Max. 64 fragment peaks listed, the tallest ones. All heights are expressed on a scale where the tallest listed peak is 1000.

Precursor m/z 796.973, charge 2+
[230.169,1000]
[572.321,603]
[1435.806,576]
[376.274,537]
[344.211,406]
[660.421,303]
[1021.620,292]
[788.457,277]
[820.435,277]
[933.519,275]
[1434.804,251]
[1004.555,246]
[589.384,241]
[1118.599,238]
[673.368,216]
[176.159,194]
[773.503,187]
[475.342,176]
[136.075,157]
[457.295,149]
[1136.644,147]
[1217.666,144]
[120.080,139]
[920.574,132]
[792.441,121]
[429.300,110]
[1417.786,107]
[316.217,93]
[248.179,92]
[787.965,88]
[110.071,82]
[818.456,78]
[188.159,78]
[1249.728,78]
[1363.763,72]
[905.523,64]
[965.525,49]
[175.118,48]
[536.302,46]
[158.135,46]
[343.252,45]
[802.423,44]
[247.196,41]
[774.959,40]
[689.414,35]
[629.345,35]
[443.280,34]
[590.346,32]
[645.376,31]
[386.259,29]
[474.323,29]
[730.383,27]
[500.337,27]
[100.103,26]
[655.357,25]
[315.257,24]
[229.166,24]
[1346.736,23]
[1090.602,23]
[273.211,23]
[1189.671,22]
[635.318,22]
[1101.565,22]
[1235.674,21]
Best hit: [TMT6plex]-NLDTFLANVK[TMT6plex]
Match confidence: 99%
Molecular formula: C67[13C]8H123N15[15N]2O20; Theoretical neutral mass: 1591.9339 Da; Intensity explained: 74%; Bonds covered: 9 of 9
Annotated peaks: 120.080 = immonium F; 230.169 = tag ion; 316.217 = a1; 344.211 = b1; 376.274 = y1; 429.300 = a2; 457.295 = b2; 475.342 = y2; 572.321 = b3; 589.384 = y3; 645.376 = a4; 655.357 = b4-18; 660.421 = y4; 673.368 = b4; 773.503 = y5; 787.965 = precursor-18^2; 788.457 = precursor-17^2; 792.441 = a5; 802.423 = b5-18; 820.435 = b5; 905.523 = a6; 920.574 = y6; 933.519 = b6; 1004.555 = b7; 1021.620 = y7; 1090.602 = a8; 1101.565 = b8-17; 1118.599 = b8; 1136.644 = y8; 1189.671 = a9; 1217.666 = b9; 1249.728 = y9

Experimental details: The sample was sourced from Nematostella vectensis. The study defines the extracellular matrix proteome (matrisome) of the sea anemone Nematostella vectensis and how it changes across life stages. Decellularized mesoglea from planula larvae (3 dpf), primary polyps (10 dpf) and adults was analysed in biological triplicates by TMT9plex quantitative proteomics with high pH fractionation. Sample conditions: material: decellularized mesoglea (extracellular matrix). The proteins underwent trypsin digestion. Mass spectrometer used: Q Exactive.